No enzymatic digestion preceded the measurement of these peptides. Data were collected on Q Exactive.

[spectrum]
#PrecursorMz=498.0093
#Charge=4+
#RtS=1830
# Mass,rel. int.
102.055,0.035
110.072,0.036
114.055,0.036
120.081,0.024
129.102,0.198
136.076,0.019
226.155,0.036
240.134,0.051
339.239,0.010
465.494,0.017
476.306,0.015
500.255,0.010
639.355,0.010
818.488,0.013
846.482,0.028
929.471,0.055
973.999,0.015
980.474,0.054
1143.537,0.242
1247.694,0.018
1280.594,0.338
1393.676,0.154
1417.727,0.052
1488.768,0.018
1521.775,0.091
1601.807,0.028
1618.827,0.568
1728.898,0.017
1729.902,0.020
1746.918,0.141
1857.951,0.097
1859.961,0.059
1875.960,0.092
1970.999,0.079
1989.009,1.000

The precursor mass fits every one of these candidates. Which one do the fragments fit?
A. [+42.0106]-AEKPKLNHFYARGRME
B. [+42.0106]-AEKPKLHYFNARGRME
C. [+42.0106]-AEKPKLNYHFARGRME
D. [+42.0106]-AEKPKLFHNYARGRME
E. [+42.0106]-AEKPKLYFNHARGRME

B ([+42.0106]-AEKPKLHYFNARGRME).

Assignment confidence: firm, 99%
Peak labels: 102.055 immonium E | 110.072 immonium H | 114.055 b1 | 120.081 immonium F | 136.076 immonium Y | 226.155 internal KP | 339.239 internal PKL | 818.488 a7 | 846.482 b7 | 980.474 y8 | 1143.537 y9 | 1280.594 y10 | 1393.676 y11 | 1521.775 y12 | 1601.807 y13-NH3 | 1618.827 y13 | 1728.898 y14-H2O | 1729.902 y14-NH3 | 1746.918 y14 | 1857.951 y15-H2O | 1875.960 y15 | 1989.009 precursor